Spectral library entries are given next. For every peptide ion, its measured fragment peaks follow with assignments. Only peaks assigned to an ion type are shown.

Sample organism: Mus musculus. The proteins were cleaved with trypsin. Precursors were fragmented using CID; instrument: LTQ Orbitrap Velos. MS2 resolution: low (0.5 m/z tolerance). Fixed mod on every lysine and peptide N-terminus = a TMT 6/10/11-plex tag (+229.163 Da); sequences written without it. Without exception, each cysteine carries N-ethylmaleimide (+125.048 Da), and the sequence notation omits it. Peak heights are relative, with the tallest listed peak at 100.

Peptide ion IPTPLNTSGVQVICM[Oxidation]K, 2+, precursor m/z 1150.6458
343.33 : 29 b1
848.41 : 20 b6-17
864.51 : 19 y4
880.62 : 35 y13(2+)
963.47 : 9 y5
979.58 : 81 y15(2+)
1091.50 : 42 y6
1141.76 : 19 precursor-18(2+)
1209.64 : 21 b10
1247.42 : 21 y8
1334.65 : 21 y9
1435.77 : 18 y10
1436.75 : 25 b12
1437.85 : 11 b12+i
1957.81 : 100 y15
1958.86 : 30 y15+i
How sure: 99%